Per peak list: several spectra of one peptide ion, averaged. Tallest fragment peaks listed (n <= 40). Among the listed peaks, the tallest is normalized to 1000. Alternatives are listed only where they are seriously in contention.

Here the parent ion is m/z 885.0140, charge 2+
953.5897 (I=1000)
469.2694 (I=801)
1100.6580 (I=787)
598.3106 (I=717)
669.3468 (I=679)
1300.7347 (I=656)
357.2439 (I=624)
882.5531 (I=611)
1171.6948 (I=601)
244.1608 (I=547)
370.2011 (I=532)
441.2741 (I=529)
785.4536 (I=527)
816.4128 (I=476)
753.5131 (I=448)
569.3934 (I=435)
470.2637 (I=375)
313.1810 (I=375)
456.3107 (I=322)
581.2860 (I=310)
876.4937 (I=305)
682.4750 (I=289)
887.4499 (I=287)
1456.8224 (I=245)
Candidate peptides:
1) AQLGVEAFAEALLVIPK [very high]
Monoisotopic mass: 1768.0135 Da | Intensity explained: 97%
Explained peaks:
244.1608: y2+
313.1810: b3+
357.2439: y3+
370.2011: b4+
441.2741: a5+
456.3107: y4+
469.2694: b5+
569.3934: y5+
581.2860: b6-NH3+
598.3106: b6+
669.3468: b7+
682.4750: y6+
753.5131: y7+
785.4536: y15++
816.4128: b8+
876.4937: prec-NH3++
882.5531: y8+
887.4499: b9+
953.5897: y9+
1100.6580: y10+
1171.6948: y11+
1300.7347: y12+
1456.8224: y14+

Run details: Sample: Zea mays. Peptides were fragmented with CID.